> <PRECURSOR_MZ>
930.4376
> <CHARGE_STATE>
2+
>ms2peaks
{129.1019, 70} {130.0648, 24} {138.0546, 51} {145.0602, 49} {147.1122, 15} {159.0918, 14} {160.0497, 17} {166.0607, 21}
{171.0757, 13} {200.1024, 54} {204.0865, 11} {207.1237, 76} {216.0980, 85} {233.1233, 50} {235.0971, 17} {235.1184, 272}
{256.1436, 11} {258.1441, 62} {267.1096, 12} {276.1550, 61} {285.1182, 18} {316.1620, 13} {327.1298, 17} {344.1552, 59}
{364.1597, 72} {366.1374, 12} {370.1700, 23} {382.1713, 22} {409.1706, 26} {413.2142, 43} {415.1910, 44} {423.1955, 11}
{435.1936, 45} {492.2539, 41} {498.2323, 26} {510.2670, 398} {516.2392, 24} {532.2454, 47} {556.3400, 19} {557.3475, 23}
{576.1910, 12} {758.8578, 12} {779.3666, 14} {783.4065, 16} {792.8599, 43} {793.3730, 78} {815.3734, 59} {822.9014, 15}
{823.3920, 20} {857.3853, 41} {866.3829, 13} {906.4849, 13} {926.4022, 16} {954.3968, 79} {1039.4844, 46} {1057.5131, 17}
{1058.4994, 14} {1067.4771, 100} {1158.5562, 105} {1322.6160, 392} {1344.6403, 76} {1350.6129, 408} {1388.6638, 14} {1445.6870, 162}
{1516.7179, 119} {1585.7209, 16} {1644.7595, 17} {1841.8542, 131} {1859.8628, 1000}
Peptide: SGAQATWTELPWPHEK with a sodium ion in place of a proton (+21.982 Da) (unlocalised) (confidence 90%)
From protein: Hemopexin (HPX, P02790)
Position in protein: 387-402
Precursor neutral mass: 1858.861 Da
Marked peaks: parent at 1859.8628; b(12) at 1350.6129; y(4) at 510.2670; a(12) at 1322.6160; int PH at 235.1184; y(11) at 1445.6870; y(12) at 1516.7179; y(9) at 1158.5562; b(10) at 1067.4771; b(3) at 216.0980; b(9) at 954.3968; int PH-CO at 207.1237; y(10) at 1344.6403; int PHE at 364.1597; y(1)-H2O at 129.1019; y(2)-H2O at 258.1441; y(2) at 276.1550; b(4) at 344.1552; int AQ at 200.1024; b(2) at 145.0602; y(8)-H2O at 1039.4844; b(5) at 415.1910; b(14)^2 at 792.8599; y(3) at 413.2142; y(4)-H2O at 492.2539; b(15)^2 at 857.3853; b(6)-H2O at 498.2323; b(6) at 516.2392; b(4)-NH3 at 327.1298; y(13) at 1644.7595; y(8) at 1057.5131; a(9) at 926.4022; y(1) at 147.1122; y(13)^2 at 822.9014; imm. W at 159.0918; a(4) at 316.1620; y(7) at 906.4849; int HE at 267.1096; y(12)^2 at 758.8578

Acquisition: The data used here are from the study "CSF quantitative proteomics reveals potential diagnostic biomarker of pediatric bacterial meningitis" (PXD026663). The sample analysed here came from Homo sapiens. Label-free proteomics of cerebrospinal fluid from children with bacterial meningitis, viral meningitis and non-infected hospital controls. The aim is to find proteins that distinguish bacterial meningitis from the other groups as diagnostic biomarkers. Experimental condition: material: cerebrospinal fluid. Proteins were proteolysed with trypsin. Instrument | Q Exactive. The software merged each recognised isotope cluster into one peak at charge 1.